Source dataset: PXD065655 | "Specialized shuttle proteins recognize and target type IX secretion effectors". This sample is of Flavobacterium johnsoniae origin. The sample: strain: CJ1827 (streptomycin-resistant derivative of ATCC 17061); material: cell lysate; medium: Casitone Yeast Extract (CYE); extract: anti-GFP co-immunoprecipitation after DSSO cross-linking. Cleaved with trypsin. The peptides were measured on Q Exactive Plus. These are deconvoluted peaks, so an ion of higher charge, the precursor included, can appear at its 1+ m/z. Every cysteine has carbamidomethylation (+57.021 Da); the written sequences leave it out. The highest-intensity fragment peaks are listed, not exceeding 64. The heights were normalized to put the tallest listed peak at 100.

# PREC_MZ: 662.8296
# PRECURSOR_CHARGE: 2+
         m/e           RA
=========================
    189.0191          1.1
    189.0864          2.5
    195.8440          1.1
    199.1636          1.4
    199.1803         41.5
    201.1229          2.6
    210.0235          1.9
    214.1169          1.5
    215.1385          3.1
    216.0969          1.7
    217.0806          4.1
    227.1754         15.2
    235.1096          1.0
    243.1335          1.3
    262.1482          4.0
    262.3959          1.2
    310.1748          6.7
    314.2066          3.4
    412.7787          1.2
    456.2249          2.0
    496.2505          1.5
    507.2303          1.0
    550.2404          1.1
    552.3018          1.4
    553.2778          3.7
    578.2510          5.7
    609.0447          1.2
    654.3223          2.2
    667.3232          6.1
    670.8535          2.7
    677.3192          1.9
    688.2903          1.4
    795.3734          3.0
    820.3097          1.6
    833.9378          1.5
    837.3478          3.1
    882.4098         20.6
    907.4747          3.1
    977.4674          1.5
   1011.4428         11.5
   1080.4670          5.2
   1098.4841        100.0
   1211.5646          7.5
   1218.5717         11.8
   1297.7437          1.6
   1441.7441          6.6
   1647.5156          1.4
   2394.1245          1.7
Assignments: 310.1748 (y2 +YK); 496.2505 (y3 +W); 553.2778 (y4 +G); 667.3232 (y5 +N); 795.3734 (y6 +Q); 882.4098 (y7 +S); 1011.4428 (y8 +E); 1098.4841 (y9 +S); 1211.5646 (y10 +L); 227.1754 (b2 +LL); 314.2066 (b3 +S); 1080.4670 (y9-H2O); 199.1803 (a2); 654.3223 (precursor-NH3²⁺); 189.0864 (int. SE-CO); 201.1229 (int. LS); 216.0969 (int. SQ); 217.0806 (int. SE)
Rank 1: LLSESQNGWYK (very strong)
Modified residues: none
Elemental formula: C60H89N15O19
Calculated mass: 1323.6459 Da
Precursor error: -1.0 ppm
Explained intensity: 77%
Cleavages seen: 9 of 10
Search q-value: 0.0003
Stretches of unproven order: Y10-K11